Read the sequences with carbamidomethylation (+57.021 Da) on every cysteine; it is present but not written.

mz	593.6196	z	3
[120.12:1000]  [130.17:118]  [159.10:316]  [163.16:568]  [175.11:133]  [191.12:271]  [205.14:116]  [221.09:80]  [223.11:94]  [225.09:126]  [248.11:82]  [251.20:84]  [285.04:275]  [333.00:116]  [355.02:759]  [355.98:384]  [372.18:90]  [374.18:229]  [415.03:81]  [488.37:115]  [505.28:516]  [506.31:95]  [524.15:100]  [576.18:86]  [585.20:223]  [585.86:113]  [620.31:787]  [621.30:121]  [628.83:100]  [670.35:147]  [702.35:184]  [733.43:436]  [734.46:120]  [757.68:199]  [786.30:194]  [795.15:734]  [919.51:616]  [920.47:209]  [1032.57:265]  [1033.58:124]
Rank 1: [+43.0058]-FGQFSHLWIDMAQR (0.85)
Chemical formula: C81H115N23O21S; Theoretical neutral mass: 1777.8359 Da; Matched intensity: 68%; Bond coverage: 10 of 13; Measured neutral mass: 1777.837 Da
Ions assigned:
| m/z | ion |
|---|---|
| 120.12 | F immonium |
| 159.10 | W immonium |
| 163.16 | a1 |
| 175.11 | y1 |
| 191.12 | b1 |
| 248.11 | b2 |
| 374.18 | y3 or b6++ |
| 505.28 | y4 |
| 506.31 | y4 isotope |
| 585.20 | y9++ |
| 620.31 | y5 |
| 621.30 | y5 isotope |
| 628.83 | y10++ or b10-H2O++ |
| 702.35 | y11++ |
| 733.43 | y6 |
| 734.46 | y6 isotope |
| 795.15 | y13++ |
| 919.51 | y7 |
| 920.47 | y7 isotope |
| 1032.57 | y8 |
| 1033.58 | y8 isotope |

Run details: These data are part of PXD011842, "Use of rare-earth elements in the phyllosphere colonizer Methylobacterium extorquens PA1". Sample species: Methylorubrum extorquens PA1. The digesting enzyme was trypsin. Setup: Orbitrap Fusion, HCD. Fragments were measured at unit resolution, so match them within 0.5 m/z.